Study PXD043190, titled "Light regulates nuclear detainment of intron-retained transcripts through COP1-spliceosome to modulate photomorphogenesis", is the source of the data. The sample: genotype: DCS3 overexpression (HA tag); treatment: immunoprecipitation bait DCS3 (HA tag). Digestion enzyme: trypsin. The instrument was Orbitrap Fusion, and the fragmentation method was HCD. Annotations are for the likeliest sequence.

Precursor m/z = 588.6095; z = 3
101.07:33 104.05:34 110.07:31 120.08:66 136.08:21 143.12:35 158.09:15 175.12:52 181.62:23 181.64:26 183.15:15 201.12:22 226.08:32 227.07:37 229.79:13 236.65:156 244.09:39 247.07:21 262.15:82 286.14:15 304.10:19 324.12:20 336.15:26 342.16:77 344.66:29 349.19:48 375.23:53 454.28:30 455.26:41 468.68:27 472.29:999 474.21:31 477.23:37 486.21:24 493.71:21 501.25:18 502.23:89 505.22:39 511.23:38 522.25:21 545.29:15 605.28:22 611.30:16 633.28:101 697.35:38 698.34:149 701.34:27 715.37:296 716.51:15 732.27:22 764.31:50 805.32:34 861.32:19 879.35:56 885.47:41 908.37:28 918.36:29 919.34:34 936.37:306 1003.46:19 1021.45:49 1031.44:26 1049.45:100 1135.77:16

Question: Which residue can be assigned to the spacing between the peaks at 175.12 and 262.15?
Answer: The interval measures 87.03 and matches serine (S), residue mass 87.03.

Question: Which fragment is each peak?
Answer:
  175.12 y1+ +R
  262.15 y2+ +S
  375.23 y3+ +L
  472.29 y4+ +P
  236.65 y4++
  715.37 y6+ +QD
  885.47 y8+ +GL
  342.16 b3+ +FGH
  505.22 b4+ +Y
  633.28 b5+ +Q
  764.31 b6+ +M
  879.35 b7+ +D
  936.37 b8+ +G
  468.68 b8++
  1049.45 b9+ +L
  158.09 y1-NH3+
  454.28 y4-H2O+
  455.26 y4-NH3+
  698.34 y6-NH3+
  349.19 y6-H2O++
  918.36 b8-H2O+
  919.34 b8-NH3+
  1031.44 b9-H2O+
  477.23 a4+
  605.28 a5+
  908.37 a8+
  1021.45 a9+
  244.09 int QD
  247.07 int MD
  286.14 int DGL
  304.10 int MDG
  486.21 int GHYQ
  101.07 Imm-Q
  104.05 Imm-M
  110.07 Imm-H
  120.08 Imm-F
  136.08 Imm-Y

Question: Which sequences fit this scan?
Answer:
  FGHYQMDGLQDPLSR	0.99

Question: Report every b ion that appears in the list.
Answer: b3, b4, b5, b6, b7, b8 and b9.

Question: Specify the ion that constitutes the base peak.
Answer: m/z 472.29: y4+, the last 4 residues (PLSR), charge 1+.

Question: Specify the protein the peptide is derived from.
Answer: Galactolipid galactosyltransferase SFR2, chloroplastic (SFR2, Q93Y07), residues 568 to 582 (not unique: other genes encoding it, 1).

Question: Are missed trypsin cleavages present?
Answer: No site was missed.